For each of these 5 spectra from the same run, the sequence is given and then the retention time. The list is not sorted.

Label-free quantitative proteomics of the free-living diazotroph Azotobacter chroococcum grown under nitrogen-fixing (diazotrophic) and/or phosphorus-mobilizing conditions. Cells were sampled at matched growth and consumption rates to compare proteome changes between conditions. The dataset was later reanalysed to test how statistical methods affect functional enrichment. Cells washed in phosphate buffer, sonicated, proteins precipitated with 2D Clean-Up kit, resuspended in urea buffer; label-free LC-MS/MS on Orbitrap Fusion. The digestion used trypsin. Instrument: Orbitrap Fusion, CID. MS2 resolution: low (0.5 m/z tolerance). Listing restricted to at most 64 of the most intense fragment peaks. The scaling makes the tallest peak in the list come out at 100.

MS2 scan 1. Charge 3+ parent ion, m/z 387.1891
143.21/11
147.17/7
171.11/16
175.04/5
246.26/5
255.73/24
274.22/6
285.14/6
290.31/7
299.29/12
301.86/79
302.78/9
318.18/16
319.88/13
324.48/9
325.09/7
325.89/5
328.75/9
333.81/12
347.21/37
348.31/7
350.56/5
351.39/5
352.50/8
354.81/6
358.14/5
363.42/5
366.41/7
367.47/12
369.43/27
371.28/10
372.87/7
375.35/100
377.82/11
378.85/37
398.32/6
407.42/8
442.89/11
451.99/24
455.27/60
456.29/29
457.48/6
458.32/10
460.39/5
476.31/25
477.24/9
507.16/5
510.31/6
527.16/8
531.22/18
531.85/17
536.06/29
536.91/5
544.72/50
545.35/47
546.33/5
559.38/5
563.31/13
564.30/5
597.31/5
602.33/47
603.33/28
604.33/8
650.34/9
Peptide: AWHDSSETVK, confident, 99%
Peak annotations: y1 at 147.17, y2 at 246.26, b4^2 at 255.73, b5^2 at 299.29, y8^3 at 301.86, b6-H2O^2 at 333.81, y3 at 347.21, y8^2 at 451.99, y4 at 476.31, y4 isotope at 477.24, b4 at 510.31, y9^2 at 544.72, y5 at 563.31, y5 isotope at 564.30, b5 at 597.31, y6 at 650.34
RT (min): 22.2

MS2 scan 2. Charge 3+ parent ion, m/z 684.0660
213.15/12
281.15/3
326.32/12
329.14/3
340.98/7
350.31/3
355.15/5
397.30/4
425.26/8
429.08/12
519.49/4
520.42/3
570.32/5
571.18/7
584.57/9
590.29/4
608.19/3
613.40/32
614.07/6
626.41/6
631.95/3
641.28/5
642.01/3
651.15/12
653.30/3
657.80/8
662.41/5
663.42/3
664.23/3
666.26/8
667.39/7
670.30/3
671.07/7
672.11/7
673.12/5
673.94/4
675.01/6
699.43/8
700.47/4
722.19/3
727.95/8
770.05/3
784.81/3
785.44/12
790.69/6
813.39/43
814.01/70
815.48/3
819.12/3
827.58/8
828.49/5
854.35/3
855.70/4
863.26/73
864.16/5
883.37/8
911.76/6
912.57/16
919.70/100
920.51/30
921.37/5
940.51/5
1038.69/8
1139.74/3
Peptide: VLLVGNGDDVKIGAPVVEGAK, confident, 99%
Peak annotations: b2 at 213.15, b3 at 326.32, b4 at 425.26, y12^2 at 584.57, y19^3 at 613.40, y13^2 at 642.01, y20^3 at 651.15, b7 at 653.30, y7 at 699.43, y7 isotope at 700.47, y15^2 at 727.95, y17^2 at 813.39, y9 at 827.58, y9 isotope at 828.49, y18^2 at 863.26, b9 at 883.37, y19^2 at 919.70, y10 at 940.51
RT (min): 58.1

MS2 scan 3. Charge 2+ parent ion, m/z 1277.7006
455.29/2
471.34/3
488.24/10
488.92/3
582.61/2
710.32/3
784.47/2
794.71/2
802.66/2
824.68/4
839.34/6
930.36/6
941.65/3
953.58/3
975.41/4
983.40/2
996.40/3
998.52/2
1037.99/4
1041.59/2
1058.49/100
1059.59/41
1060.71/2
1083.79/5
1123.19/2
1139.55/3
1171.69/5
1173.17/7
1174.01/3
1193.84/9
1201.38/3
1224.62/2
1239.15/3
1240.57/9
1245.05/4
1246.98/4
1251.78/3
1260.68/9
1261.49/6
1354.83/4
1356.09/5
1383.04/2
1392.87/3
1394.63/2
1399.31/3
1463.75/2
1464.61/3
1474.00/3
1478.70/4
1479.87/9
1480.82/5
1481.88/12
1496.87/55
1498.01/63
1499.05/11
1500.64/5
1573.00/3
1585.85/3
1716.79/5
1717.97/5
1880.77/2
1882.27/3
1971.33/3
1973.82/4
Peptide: RVVLNKENTTIIDGAGAQADIEAR, confident, 99%
Peak annotations: y4 at 488.24, b6 at 710.32, b7 at 839.34, y9 at 930.36, b8 at 953.58, y10-H2O at 983.40, y11 at 1058.49, y11 isotope at 1059.59, a11 at 1240.57, b11-NH3 at 1251.78, b13-H2O at 1478.70, b13-NH3 at 1479.87, b13-NH3 isotope at 1480.82, b13 at 1496.87, b13 isotope at 1498.01, y15 at 1500.64, b18 at 1880.77
RT (min): 45.3

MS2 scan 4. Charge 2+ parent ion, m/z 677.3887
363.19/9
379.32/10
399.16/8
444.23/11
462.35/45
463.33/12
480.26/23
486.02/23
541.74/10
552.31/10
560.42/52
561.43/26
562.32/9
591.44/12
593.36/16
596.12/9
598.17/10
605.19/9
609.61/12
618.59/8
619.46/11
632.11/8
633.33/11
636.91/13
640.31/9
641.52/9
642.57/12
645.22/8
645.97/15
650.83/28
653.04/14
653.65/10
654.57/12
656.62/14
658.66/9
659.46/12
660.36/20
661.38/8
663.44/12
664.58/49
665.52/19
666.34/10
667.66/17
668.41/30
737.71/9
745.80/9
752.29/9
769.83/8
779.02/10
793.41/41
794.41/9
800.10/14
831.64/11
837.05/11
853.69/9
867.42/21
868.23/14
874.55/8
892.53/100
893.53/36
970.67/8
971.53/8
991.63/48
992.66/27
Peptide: AYKVVEAITGFR, confident, 99%
Peak annotations: b3 at 363.19, y3 at 379.32, b4-H2O at 444.23, b4 at 462.35, y4 at 480.26, y10^2 at 560.42, b5 at 561.43, b5 isotope at 562.32, y5 at 593.36, y6 at 664.58, y6 isotope at 665.52, p-H2O^2 at 668.41, y7 at 793.41, y7 isotope at 794.41, b8 at 874.55, y8 at 892.53, y8 isotope at 893.53, y9 at 991.63, y9 isotope at 992.66
RT (min): 53.3

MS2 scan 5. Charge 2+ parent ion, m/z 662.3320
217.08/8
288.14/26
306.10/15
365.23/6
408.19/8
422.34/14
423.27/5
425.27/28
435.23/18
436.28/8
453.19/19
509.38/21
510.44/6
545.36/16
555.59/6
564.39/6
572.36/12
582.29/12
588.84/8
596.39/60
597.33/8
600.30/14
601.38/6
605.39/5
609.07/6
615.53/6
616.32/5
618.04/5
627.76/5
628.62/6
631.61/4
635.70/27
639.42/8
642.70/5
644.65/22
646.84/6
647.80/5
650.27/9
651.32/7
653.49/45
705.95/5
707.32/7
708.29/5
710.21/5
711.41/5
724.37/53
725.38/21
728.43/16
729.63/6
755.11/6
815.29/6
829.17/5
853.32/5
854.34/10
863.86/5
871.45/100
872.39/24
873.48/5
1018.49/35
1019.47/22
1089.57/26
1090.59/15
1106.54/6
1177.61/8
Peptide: FSAFFQSSGFAK, confident, 99%
Peak annotations: b2-H2O at 217.08, b3-H2O at 288.14, b3 at 306.10, y3 at 365.23, y4 at 422.34, y4 isotope at 423.27, a4 at 425.27, b4-H2O at 435.23, b4 at 453.19, y5 at 509.38, y5 isotope at 510.44, y10^2 at 545.36, a5 at 572.36, b5-H2O at 582.29, y11^2 at 588.84, y6 at 596.39, y6 isotope at 597.33, b5 at 600.30, b5 isotope at 601.38, p-H2O^2 at 653.49, y7-NH3 at 707.32, y7 at 724.37, y7 isotope at 725.38, b6 at 728.43, b6 isotope at 729.63, b7 at 815.29, y8-NH3 at 854.34, y8 at 871.45, y8 isotope at 872.39, y9 at 1018.49, y9 isotope at 1019.47, y10 at 1089.57, y10 isotope at 1090.59, b10 at 1106.54, b11 at 1177.61
RT (min): 61.8